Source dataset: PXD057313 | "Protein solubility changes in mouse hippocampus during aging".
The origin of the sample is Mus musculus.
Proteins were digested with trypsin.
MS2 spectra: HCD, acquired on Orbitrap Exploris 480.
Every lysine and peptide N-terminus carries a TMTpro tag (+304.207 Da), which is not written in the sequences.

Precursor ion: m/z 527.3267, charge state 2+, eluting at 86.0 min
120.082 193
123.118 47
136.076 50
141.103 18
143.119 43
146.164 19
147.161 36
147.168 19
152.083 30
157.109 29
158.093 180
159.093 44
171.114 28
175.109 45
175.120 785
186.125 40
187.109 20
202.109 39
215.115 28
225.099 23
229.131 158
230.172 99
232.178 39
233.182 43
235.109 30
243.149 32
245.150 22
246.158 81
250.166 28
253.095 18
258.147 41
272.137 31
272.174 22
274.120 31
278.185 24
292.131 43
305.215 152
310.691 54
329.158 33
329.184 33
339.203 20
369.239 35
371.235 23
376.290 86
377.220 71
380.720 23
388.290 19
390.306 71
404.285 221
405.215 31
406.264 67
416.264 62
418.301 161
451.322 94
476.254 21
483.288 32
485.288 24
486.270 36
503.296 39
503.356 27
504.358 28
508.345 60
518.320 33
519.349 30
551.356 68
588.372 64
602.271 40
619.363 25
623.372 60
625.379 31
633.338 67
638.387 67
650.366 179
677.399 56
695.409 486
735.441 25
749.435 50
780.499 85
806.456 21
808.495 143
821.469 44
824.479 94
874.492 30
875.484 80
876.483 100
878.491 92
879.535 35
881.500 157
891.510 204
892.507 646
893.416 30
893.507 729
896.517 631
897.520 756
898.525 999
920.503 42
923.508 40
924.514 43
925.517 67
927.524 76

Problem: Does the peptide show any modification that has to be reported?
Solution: No reportable modification.

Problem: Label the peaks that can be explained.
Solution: y1 175.12 | y2 246.16 | y4 416.26 | y5 503.30 | y6 650.37 | b1 404.29 | b2 551.36 | b3 638.39 | b4 695.41 | b5 808.50 | b6 879.54 | y1-H2O 157.11 | y1-NH3 158.09 | y2-NH3 229.13 | y5-H2O 485.29 | y5-NH3 486.27 | y5-H2O²⁺ 243.15 | y6-NH3 633.34 | b4-H2O 677.40 | a1 376.29 | a5 780.50 | p-H2O²⁺ 518.32 | internal SGI 258.15 | internal FSG-H2O 274.12 | internal FSG 292.13 | internal SGIA 329.18 | internal FSGI 405.22 | imm F 120.08 | cleaved tag 305.22

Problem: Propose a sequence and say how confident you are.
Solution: VFSGIAR (95%)

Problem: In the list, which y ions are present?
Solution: y1, y2, y4, y5 and y6.

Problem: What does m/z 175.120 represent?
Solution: Peak m/z 175.120 -> y1: the last residue (R), charge 1+.

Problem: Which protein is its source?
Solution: Elongation factor-like GTPase 1 (Efl1, Q8C0D5), residues 511 to 517.

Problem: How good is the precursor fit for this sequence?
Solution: Since the calculated m/z is 527.3224, the error works out to +8.1 ppm.